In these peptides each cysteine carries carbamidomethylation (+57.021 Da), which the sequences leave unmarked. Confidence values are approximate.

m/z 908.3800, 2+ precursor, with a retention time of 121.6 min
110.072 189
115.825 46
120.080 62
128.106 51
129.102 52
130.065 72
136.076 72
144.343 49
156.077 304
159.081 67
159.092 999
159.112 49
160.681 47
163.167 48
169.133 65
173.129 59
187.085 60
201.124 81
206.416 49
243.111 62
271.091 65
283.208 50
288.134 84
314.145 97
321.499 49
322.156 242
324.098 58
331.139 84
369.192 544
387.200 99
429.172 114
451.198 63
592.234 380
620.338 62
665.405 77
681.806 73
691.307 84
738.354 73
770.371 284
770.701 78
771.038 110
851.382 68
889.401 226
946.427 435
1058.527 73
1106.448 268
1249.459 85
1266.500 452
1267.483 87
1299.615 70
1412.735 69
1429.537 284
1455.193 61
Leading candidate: VTWYCCGPTVYDASH, 99%
Formula: C80H110N20O25S2 | Bond coverage: 12 of 14 | Precursor neutral mass: 1814.745 Da | Order not shown by the fragments: V1-T2, P8-T9
Explained peaks: 159.092 immonium W, 369.192 b3-H2O, 1266.500 y11, 946.427 y9, 592.234 y5, 156.077 y1, 1429.537 y12, 1106.448 y10, 889.401 y8, 110.072 immonium H, 429.172 y4, 387.200 b3, 314.145 y3, 691.307 y6, 288.134 TW internal, 201.124 b2, 136.076 immonium Y, 451.198 TWY internal, 243.111 y2, 173.129 a2, 324.098 YC internal

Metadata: The sample under study is from Homo sapiens. Sample details: material: formalin-fixed paraffin-embedded tumor tissue; clinical group: diffuse large B-cell lymphoma; mixed: patient tumor and super-SILAC cell line standard; extract: tryptic peptides, strong anion exchange fractionation. The technique used to fragment the peptides was HCD.